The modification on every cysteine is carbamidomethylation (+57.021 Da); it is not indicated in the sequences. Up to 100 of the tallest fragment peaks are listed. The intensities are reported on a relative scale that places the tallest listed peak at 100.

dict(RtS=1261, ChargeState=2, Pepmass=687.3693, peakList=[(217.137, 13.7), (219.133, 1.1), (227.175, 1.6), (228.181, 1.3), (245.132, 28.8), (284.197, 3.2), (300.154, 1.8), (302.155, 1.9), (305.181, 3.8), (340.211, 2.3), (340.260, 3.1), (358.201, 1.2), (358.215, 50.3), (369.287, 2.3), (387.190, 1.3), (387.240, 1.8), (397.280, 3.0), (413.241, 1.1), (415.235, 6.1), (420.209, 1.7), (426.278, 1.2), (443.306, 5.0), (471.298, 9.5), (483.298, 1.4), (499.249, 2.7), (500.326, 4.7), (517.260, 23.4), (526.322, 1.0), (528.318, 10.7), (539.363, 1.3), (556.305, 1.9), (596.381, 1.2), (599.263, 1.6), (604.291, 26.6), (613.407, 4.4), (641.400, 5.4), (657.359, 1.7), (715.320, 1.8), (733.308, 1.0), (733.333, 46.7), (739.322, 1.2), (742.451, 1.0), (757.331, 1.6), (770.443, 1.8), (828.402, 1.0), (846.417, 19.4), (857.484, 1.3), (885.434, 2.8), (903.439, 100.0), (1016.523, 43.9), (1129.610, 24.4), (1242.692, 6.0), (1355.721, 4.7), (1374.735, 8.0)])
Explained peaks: {"305.181": "y3", "420.209": "y4", "517.260": "y5", "604.291": "y6", "733.333": "y7", "846.417": "y8", "903.439": "y9", "1016.523": "y10", "1129.610": "y11", "1242.692": "y12", "245.132": "b2", "358.215": "b3", "471.298": "b4", "528.318": "b5", "641.400": "b6", "770.443": "b7", "857.484": "b8", "499.249": "y5-H2O", "715.320": "y7-H2O", "828.402": "y8-H2O", "885.434": "y9-H2O", "556.305": "y11-H2O(2+)", "217.137": "a2", "443.306": "a4", "500.326": "a5", "613.407": "a6", "742.451": "a7", "227.175": "internal LL", "284.197": "internal LLG", "300.154": "internal GIE", "340.260": "internal LLL", "397.280": "internal LLLG", "413.241": "internal LGIE"}
ID: MLLLGIESPDGTK - firm
Modified residues: none; Theoretical neutral mass: 1372.7272 Da; Matched intensity: 91%; Bond coverage: 10 of 12; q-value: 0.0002; Source protein: Phosphoenolpyruvate carboxykinase [GTP] (pckG, B2URF0); Position in protein: 251-263; Species: Akkermansia muciniphila; Neutral mass: 1372.724 Da; Peptide ends: one end was not made by the enzyme

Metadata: Species: Akkermansia muciniphila ATCC BAA-835. The proteins underwent trypsin digestion. Acquisition was done on timsTOF Pro.